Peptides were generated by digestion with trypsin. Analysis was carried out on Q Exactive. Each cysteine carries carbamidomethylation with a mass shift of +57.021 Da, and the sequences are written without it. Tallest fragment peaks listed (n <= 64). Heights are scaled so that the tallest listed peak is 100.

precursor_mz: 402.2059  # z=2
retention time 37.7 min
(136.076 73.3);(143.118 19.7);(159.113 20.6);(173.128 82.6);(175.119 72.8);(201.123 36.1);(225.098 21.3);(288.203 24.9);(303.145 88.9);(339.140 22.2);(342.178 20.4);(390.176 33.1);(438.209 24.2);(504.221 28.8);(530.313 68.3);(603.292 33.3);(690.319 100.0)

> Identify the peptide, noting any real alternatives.
LSVNSHF
Match probability: 0.99

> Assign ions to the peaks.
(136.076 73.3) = ?;(143.118 19.7) = ?;(159.113 20.6) = ?;(173.128 82.6) = a2;(175.119 72.8) = ?;(201.123 36.1) = b2;(225.098 21.3) = SH internal;(288.203 24.9) = ?;(303.145 88.9) = y2;(339.140 22.2) = NSH internal;(342.178 20.4) = ?;(390.176 33.1) = y3;(438.209 24.2) = VNSH internal;(504.221 28.8) = y4;(530.313 68.3) = ?;(603.292 33.3) = y5;(690.319 100.0) = y6

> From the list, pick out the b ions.
b2.

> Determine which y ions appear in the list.
y2, y3, y4, y5 and y6.

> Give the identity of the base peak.
m/z 690.319 represents y6, namely the last 6 residues (SVNSHF), charge 1+.

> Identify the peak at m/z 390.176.
The peak at m/z 390.176 belongs to y3, i.e. the last 3 residues (SHF), charge 1+.